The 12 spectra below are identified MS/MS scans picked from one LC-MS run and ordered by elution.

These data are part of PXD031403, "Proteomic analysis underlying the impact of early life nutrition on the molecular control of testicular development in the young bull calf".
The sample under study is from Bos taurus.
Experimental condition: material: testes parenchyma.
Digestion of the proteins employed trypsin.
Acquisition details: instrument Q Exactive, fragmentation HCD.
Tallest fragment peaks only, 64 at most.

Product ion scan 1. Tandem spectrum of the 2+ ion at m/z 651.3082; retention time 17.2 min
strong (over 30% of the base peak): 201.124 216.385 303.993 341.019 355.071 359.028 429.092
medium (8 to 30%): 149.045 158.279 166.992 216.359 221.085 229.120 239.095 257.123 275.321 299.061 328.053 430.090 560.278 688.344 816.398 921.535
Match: DLEQQQQQER
Est. probability: 90%
Molecular formula: C51H84N18O22; Protein's organism: Bos taurus
Fragment annotation: 560.28 y4; 688.34 y5; 816.40 y6; 229.12 b2; 201.12 a2

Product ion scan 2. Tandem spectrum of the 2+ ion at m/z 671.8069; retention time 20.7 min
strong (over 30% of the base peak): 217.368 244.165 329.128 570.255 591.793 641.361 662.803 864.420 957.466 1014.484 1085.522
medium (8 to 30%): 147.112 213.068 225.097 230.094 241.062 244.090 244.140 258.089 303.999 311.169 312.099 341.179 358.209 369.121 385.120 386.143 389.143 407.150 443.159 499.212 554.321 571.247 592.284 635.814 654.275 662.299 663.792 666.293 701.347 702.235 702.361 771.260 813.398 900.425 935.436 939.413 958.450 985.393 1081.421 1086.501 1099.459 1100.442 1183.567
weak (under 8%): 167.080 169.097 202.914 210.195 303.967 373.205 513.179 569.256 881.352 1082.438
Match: C[Carbamidomethyl]PAGGSGDSPVNPK
Est. probability: 99%
Molecular formula: C54H87N17O21S; Protein's organism: Bos taurus
Fragment annotation: 147.11 y1; 244.17 y2; 358.21 y3; 554.32 y5; 641.36 y6; 813.40 y8; 900.43 y9; 957.47 y10; 1014.48 y11; 1085.52 y12; 591.79 y13(2+); 258.09 b2; 329.13 b3; 386.14 b4; 985.39 b11; 1099.46 b12; 341.18 y3-NH3; 771.26 b9-H2O; 1081.42 b12-H2O; 1082.44 b12-NH3; 230.09 a2; 662.80 parent-H2O(2+); 169.10 internal-PA; 311.17 internal-PVN

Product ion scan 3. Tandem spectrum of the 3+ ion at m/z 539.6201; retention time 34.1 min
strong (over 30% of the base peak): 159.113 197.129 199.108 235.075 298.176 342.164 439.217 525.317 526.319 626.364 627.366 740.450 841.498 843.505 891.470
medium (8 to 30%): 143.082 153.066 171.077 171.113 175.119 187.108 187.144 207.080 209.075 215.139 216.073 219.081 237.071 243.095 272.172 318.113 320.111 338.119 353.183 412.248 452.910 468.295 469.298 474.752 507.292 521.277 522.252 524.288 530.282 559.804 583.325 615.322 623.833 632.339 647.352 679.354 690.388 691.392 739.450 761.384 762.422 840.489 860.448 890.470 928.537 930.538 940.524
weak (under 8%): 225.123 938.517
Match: ELQQAVLQM[Oxidation]EQRK
Est. probability: 90%
Molecular formula: C67H117N21O23S; Protein's organism: Bos taurus
Fragment annotation: 474.75 y7(2+); 524.29 y8(2+); 559.80 y9(2+); 623.83 y10(2+); 615.32 y10-NH3(2+); 679.35 y11-NH3(2+); 225.12 b2-H2O; 353.18 b3-H2O; 215.14 a2

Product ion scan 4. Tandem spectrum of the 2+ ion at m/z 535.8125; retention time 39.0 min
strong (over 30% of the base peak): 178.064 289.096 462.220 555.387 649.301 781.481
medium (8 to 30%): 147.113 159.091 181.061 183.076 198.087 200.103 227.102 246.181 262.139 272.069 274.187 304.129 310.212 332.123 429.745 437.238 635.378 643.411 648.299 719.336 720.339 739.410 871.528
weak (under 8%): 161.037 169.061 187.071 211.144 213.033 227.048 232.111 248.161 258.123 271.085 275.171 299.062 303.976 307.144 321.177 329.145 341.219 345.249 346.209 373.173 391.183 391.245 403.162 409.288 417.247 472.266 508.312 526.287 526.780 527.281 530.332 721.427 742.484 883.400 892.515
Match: AQEVLLAAQK
Est. probability: 90%
Molecular formula: C47H83N13O15; Protein's organism: Bos taurus
Fragment annotation: 147.11 y1; 275.17 y2; 346.21 y3; 417.25 y4; 530.33 y5; 643.41 y6; 742.48 y7; 871.53 y8; 200.10 b2; 329.15 b3; 183.08 b2-NH3
Another precursor seems to contribute: EGYAWAEDK (2+, m/z 534.74): 187.07 b2; 262.14 y2; 391.18 y3; 462.22 y4; 648.30 y5; 719.34 y6

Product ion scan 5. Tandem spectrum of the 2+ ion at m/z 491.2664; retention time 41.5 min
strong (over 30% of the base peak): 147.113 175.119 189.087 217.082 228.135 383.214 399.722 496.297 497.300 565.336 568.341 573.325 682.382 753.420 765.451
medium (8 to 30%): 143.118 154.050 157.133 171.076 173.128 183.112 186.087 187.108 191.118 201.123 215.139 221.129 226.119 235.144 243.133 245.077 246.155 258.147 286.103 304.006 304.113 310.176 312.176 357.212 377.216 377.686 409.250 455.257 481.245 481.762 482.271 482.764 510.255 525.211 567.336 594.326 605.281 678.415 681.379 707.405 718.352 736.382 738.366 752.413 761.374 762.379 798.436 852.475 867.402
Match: SESLGVVYK
Est. probability: 99%
Molecular formula: C44H72N10O15; Protein's organism: Bos taurus
Fragment annotation: 147.11 y1; 310.18 y2; 409.25 y3; 565.34 y5; 678.42 y6; 765.45 y7; 217.08 b2; 304.11 b3; 286.10 b3-H2O; 189.09 a2; 258.15 internal-SLG; 357.21 internal-SLGV

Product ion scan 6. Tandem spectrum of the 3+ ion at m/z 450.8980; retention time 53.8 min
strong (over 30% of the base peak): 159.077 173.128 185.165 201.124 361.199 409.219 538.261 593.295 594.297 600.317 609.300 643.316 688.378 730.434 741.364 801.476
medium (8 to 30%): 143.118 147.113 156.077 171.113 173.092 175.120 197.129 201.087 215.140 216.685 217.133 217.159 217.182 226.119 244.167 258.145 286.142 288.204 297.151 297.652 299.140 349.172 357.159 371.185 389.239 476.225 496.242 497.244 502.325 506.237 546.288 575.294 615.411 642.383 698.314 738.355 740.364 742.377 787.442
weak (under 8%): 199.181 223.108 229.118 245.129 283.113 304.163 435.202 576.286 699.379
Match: KWEAAGVAESFR
Est. probability: 90%
Molecular formula: C61H91N17O18
Fragment annotation: 175.12 y1; 409.22 y3; 538.26 y4; 609.30 y5; 643.32 b6; 742.38 b7; 497.24 b4-H2O
Another precursor seems to contribute: SAFPFSDK (2+, m/z 449.72): 147.11 y1; 159.08 b2; 349.17 y3; 496.24 y4; 593.30 y5; 740.36 y6

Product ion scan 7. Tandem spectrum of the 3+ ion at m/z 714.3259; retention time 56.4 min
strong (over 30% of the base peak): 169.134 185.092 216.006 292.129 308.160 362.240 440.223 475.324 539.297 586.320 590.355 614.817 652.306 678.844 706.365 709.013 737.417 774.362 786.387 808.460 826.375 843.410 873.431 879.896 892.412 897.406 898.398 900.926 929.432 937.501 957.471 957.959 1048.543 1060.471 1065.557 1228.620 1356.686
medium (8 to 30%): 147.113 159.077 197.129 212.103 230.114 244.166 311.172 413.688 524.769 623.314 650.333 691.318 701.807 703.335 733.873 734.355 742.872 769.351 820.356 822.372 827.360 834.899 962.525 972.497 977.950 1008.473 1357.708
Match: DAPVDQLGAEHC[Carbamidomethyl]FDPSASPK
Est. probability: 90%
Molecular formula: C91H137N25O33S; Protein's organism: Bos taurus
Fragment annotation: 147.11 y1; 244.17 y2; 586.32 y6; 701.81 y13(2+); 822.37 y15(2+); 879.90 y16(2+); 929.43 y17(2+); 977.95 y18(2+); 652.31 y18(3+); 159.08 a2

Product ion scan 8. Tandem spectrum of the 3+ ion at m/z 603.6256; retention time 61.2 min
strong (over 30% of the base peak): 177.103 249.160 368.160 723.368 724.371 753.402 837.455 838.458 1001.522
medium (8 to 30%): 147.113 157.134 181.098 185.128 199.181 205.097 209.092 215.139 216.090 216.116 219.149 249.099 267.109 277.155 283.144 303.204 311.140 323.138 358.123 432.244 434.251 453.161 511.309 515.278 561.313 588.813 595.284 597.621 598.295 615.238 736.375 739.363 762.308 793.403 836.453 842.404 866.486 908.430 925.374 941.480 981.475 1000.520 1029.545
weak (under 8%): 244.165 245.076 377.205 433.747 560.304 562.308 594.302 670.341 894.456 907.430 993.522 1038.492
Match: QPEDYFYLNQHNLK
Est. probability: 90%
Molecular formula: C83H117N21O25; Protein's organism: Bos taurus
Fragment annotation: 147.11 y1; 753.40 y6; 377.21 y6(2+); 866.49 y7; 433.75 y7(2+); 1029.55 y8; 515.28 y8(2+); 588.81 y9(2+); 670.34 y10(2+); 736.38 y6-NH3; 209.09 b2-NH3; 453.16 b4-NH3; 615.24 b5-H2O; 762.31 b6-H2O; 925.37 b7-H2O; 597.62 parent-H2O(3+)
Another precursor seems to contribute: GFYIYQEGVK (2+, m/z 602.31): 205.10 b2; 303.20 y3; 368.16 b3; 432.24 y4; 560.30 y5; 723.37 y6; 836.45 y7

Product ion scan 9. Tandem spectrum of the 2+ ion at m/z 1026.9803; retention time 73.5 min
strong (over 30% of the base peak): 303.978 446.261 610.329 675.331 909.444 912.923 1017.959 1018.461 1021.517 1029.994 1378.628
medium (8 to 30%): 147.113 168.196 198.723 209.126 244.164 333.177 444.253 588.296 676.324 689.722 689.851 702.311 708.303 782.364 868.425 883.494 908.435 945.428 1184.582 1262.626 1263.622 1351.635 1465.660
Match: LDFNPDRYLEDSPASGEK
Est. probability: 90%
Molecular formula: C89H133N23O33; Protein's organism: Bos taurus
Fragment annotation: 147.11 y1; 333.18 y3; 588.30 y6; 675.33 y7; 1351.64 y12; 676.32 y12(2+); 782.36 y14(2+); 912.92 y16(2+); 702.31 b6; 1378.63 b11; 1465.66 b12; 945.43 b17-NH3(2+); 1017.96 parent-H2O(2+); 1018.46 parent-NH3(2+)

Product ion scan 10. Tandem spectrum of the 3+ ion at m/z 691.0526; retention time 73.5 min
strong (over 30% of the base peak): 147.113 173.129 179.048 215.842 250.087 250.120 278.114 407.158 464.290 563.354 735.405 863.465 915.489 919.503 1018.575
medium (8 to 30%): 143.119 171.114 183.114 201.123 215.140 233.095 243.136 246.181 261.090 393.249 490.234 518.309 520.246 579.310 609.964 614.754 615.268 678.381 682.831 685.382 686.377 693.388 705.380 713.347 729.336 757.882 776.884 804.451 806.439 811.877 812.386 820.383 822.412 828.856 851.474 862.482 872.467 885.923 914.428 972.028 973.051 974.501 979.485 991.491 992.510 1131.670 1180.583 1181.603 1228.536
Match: KLELSDNRISGGLEVLAEK
Est. probability: 90%
Molecular formula: C89H155N25O31; Protein's organism: Bos taurus
Fragment annotation: 147.11 y1; 693.39 y13(2+); 915.49 y17(2+); 972.03 y18(2+); 686.38 b6; 806.44 b15(2+); 685.38 parent-NH3(3+)

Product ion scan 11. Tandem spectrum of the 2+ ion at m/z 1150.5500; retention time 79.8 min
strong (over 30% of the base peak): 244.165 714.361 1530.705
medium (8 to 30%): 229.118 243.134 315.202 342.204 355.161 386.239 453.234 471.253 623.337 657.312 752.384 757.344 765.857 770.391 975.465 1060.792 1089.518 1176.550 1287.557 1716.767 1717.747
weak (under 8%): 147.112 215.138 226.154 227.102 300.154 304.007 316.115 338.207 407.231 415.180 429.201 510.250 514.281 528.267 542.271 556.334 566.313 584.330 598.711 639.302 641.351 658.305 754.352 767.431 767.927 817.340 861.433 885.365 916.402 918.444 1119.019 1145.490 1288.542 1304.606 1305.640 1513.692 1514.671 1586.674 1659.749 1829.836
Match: ELLDLGEPEQSNGGFPC[Carbamidomethyl]AAAPK
Est. probability: 99%
Molecular formula: C99H154N26O35S; Protein's organism: Bos taurus
Fragment annotation: 147.11 y1; 244.17 y2; 315.20 y3; 386.24 y4; 714.36 y7; 861.43 y8; 918.44 y9; 975.47 y10; 1089.52 y11; 1176.55 y12; 1304.61 y13; 1530.71 y15; 765.86 y15(2+); 1659.75 y16; 1716.77 y17; 1829.84 y18; 243.13 b2; 471.25 b4; 584.33 b5; 641.35 b6; 770.39 b7; 226.15 y2-H2O; 1513.69 y15-NH3; 757.34 y15-NH3(2+); 338.21 b3-H2O; 453.23 b4-H2O; 566.31 b5-H2O; 623.34 b6-H2O; 752.38 b7-H2O; 215.14 a2; 556.33 a5; 227.10 internal-EP; 229.12 internal-LD; 300.15 internal-LGE; 342.20 internal-LLD; 355.16 internal-PEQ; 415.18 internal-DLGE

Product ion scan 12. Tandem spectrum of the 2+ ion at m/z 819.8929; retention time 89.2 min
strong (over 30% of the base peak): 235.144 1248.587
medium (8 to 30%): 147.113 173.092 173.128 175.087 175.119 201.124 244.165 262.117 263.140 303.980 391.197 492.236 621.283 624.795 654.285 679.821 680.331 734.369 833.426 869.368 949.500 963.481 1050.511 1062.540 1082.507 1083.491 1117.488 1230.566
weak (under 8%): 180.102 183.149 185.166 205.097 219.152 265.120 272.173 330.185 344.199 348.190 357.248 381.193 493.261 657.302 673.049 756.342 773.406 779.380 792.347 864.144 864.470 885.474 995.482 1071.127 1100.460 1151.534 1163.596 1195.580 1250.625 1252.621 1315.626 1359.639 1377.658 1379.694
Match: YVQPTGC[Carbamidomethyl]VLEWMR
Est. probability: 99%
Molecular formula: C73H111N19O20S2; Protein's organism: Bos taurus
Fragment annotation: 175.12 y1; 492.24 y3; 621.28 y4; 734.37 y5; 833.43 y6; 1151.53 y9; 1248.59 y10; 624.80 y10(2+); 263.14 b2; 391.20 b3; 1230.57 y10-H2O; 1359.64 y11-NH3; 679.82 y11-H2O(2+); 1315.63 b11-H2O; 235.14 a2